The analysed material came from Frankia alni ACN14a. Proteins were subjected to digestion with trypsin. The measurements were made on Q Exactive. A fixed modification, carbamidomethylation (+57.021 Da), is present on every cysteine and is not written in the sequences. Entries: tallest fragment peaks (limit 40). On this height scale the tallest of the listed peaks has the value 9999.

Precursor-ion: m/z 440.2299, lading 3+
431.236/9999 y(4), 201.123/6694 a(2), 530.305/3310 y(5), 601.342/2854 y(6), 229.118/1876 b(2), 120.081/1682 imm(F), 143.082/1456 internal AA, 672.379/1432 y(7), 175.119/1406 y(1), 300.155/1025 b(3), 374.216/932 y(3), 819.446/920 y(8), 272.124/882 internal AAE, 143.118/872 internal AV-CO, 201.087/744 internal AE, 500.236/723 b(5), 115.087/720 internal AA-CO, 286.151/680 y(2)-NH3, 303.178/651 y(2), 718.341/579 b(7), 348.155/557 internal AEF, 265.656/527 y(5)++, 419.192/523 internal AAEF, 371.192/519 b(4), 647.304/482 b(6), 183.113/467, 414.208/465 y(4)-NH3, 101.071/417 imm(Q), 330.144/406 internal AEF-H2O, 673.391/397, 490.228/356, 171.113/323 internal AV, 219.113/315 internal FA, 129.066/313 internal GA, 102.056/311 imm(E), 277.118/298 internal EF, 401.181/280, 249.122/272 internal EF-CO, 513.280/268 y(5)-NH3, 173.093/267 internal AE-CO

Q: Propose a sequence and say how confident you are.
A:
- DLAAEFAAVGAQR (0.99)